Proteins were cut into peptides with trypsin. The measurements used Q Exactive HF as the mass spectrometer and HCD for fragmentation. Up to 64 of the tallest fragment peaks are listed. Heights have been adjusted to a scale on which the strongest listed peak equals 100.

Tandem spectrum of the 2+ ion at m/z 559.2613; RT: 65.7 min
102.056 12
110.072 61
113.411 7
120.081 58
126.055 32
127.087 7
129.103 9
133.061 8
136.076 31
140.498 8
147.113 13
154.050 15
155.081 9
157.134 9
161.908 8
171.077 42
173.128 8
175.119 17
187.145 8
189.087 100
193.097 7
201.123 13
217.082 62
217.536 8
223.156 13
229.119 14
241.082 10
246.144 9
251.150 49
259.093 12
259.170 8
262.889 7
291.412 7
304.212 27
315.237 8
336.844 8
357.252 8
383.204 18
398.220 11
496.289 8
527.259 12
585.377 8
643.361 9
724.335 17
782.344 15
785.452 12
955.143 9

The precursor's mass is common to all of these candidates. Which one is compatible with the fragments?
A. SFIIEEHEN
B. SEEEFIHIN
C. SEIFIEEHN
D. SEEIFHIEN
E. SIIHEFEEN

B, peptide SEEEFIHIN. Matched fragment ions of the b and y series: 1 for A, 6 for B, 2 for C, 2 for D and 2 for E.

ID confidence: almost certain
Fragment annotation:
m/z 133.061: y1
m/z 246.144: y2
m/z 383.204: y3
m/z 496.289: y4
m/z 643.361: y5
m/z 217.082: b2
m/z 229.119: y2-17
m/z 189.087: a2
m/z 223.156: int. IH-28
m/z 241.082: int. EE-18
m/z 251.150: int. IH
m/z 259.093: int. EE
m/z 398.220: int. FIH
m/z 527.259: int. EFIH
m/z 102.056: immonium E
m/z 110.072: immonium H
m/z 120.081: immonium F